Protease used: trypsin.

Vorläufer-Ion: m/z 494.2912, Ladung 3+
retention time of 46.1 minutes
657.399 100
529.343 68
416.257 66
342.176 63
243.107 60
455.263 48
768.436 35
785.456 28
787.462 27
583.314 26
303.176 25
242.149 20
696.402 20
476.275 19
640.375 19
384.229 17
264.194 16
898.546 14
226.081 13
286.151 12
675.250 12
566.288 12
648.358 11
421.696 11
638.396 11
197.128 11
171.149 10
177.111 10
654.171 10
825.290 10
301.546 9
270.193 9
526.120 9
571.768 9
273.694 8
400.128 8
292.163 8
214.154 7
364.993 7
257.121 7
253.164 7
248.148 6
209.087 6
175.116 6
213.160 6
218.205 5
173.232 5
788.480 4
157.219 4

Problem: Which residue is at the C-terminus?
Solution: Q, glutamine.

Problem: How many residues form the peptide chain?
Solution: 12 residues long.

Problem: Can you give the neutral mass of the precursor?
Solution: It comes to 1479.852 Da, via (m/z − 1.00728) × 3.

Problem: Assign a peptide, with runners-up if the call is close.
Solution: NQVLQLQQILRQ [99%]

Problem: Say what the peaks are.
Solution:
  657.399 y5+
  529.343 y4+
  416.257 y3+
  342.176 b3+
  243.107 b2+
  455.263 b4+
  768.436 y6-NH3+
  785.456 y6+
  583.314 b5+
  303.176 y2+
  242.149 int. LQ
  696.402 b6+
  640.375 y5-NH3+
  898.546 y7+
  226.081 b2-NH3+
  286.151 y2-NH3+
  566.288 b5-NH3+
  270.193 int. LR
  214.154 int. LQ-CO
  257.121 int. QQ
  213.160 int. VL